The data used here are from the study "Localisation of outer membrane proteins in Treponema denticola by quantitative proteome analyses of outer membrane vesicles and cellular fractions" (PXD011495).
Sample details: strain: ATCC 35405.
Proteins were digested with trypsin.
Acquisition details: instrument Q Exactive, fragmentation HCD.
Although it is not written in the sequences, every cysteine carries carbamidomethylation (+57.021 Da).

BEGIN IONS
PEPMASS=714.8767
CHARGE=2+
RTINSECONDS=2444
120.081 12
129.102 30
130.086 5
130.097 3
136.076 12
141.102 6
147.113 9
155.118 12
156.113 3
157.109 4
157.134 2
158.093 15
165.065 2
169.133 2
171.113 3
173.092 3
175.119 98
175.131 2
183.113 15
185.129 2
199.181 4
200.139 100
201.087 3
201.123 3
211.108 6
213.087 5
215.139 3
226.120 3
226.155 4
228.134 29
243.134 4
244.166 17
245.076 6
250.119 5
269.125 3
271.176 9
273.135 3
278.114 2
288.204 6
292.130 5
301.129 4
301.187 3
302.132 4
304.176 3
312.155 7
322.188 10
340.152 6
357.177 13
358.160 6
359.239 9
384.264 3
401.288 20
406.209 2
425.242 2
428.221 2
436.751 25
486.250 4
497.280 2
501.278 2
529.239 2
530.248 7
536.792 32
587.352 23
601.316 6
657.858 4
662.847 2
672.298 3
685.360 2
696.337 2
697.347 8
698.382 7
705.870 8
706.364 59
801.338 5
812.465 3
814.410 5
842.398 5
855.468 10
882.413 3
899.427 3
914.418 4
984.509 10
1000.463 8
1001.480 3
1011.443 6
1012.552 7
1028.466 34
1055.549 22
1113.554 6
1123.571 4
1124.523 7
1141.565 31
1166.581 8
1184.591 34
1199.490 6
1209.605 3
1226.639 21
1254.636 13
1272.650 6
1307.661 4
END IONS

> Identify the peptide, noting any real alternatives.
1) NIEAEREGELIR (very strong, 99%)

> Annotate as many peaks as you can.
175.119: y1, 288.204: y2, 401.288: y3, 587.352: y5, 436.751: y7^2, 501.278: y8^2, 536.792: y9^2, 601.316: y10^2, 657.858: y11^2, 228.134: b2, 357.177: b3, 842.398: b7, 899.427: b8, 1028.466: b9, 1254.636: b11, 157.109: y1-H2O, 158.093: y1-NH3, 271.176: y2-NH3, 384.264: y3-NH3, 698.382: y6-H2O, 855.468: y7-NH3, 984.509: y8-NH3, 1055.549: y9-NH3, 1184.591: y10-NH3, 211.108: b2-NH3, 340.152: b3-NH3, 696.337: b6-NH3, 1011.443: b9-NH3, 1124.523: b10-NH3, 200.139: a2, 814.410: a7, 1226.639: a11, 705.870: precursor-H2O^2, 706.364: precursor-NH3^2, 173.092: int(EA-CO), 201.087: int(EA), 215.139: int(IE-CO), 243.134: int(IE)

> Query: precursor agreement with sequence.
We calculate m/z 714.8757, so the error is +1.4 ppm.